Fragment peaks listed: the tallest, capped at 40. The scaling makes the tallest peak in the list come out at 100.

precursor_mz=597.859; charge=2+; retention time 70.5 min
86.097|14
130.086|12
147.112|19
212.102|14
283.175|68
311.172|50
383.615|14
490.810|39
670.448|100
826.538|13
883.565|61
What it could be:
1. VDPGGVPITVIK (very likely, 90%)
Molecular formula: C55H95N13O16; Monoisotopic mass: 1193.7020 Da; Explained intensity: 80%; Bonds covered: 5 of 11; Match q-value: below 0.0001; Protein: Non-heme iron oxygenase ferredoxin subunit (NMQ05_08070, A0ACD4BAW5); Location: 20-31; Order not fixed by the main ion series: V1-D2, G5-V6, P7-I11
Marked peaks: 670.448 = y6; 883.565 = y9; 311.172 = internal PGGV; 490.810 = y10++; 147.112 = y1; 212.102 = internal PGG; 86.097 = immonium L/I; 826.538 = y8; 130.086 = y1-NH3

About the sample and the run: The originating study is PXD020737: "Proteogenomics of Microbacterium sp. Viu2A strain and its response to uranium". This sample is of Microbacterium sp. origin. Conditions of this sample: strain: Viu2A. Protein digestion was performed with trypsin. For these measurements the instrument was Q Exactive HF.